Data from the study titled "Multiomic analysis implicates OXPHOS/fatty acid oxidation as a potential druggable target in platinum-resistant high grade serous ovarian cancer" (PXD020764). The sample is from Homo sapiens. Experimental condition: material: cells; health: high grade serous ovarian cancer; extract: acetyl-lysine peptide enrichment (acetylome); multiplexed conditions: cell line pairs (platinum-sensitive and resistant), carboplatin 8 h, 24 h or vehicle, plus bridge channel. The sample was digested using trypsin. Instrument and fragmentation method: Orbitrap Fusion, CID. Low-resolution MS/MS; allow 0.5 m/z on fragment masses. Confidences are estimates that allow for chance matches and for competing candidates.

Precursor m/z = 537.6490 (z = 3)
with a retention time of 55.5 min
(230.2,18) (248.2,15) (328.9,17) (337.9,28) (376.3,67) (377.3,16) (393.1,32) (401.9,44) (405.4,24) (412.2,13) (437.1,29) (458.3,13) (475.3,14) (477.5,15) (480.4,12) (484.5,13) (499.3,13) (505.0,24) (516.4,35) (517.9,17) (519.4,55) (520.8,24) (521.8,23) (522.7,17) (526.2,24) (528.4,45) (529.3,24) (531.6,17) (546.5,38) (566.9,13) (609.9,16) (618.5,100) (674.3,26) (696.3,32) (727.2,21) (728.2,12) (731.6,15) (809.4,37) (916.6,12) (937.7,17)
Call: (+229.16)-YTMALQQK(+42.01)K(+229.16)
P(correct): 99%
Competing matches: none in contention
Mods: a TMT 6/10/11-plex tag on the N-terminus, acetylation on K8 and a TMT 6/10/11-plex tag on K9 | Share of listed intensity explained: 49% | Bond coverage: 6 of 8 | Protein match: Anaphase-promoting complex subunit 7 (ANAPC7, Q9UJX3) | Residues: 66-74 | Precursor neutral mass: 1609.925 Da
Peak assignments:
* 376.3 = y1+
* 546.5 = y2+
* 674.3 = y3+
* 337.9 = y3++
* 401.9 = y4++
* 458.3 = y5++
* 393.1 = b1+
* 696.3 = b4+
* 809.4 = b5+
* 405.4 = b5++
* 618.5 = b8++
* 528.4 = y2-H2O+
* 377.3 = y1+ M+1